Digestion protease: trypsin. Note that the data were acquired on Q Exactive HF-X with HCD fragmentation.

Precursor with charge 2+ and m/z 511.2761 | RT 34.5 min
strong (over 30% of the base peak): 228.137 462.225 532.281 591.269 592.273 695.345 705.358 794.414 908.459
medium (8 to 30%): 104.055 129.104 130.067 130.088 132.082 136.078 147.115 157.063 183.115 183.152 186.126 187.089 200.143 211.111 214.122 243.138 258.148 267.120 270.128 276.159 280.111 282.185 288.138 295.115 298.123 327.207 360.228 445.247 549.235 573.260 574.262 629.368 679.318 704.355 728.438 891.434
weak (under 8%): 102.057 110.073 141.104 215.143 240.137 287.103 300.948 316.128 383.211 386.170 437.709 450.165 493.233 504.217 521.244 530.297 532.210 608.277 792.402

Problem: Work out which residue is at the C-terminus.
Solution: That is lysine (K).

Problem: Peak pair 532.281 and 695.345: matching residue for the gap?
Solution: The gap comes to 163.064. The residue that fits is tyrosine (Y), residue mass 163.063.

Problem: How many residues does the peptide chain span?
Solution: Its length is 9 residues.

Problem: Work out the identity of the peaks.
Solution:
y(1)-18: 129.10
y(1)-17: 130.09
immonium Y: 136.08
y(1): 147.12
a(2): 200.14
b(2)-17: 211.11
b(2): 228.14
internal GDN: 287.10
b(3): 327.21
y(3): 360.23
internal GDNV: 386.17
internal YGDN: 450.17
y(5): 532.28
y(6): 695.35
y(7): 794.41
y(8)-17: 891.43
y(8): 908.46

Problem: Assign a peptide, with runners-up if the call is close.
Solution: INVYGDNVK
ID confidence: secure, 99%
Other possibilities: none close

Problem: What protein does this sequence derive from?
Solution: Uncharacterized protein (CKN69_07430, A0A2R7ZQK5, Carnobacterium divergens), residues 85 to 93.

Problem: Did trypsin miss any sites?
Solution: There are none.

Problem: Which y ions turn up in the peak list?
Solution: y1, y3, y5, y6, y7 and y8.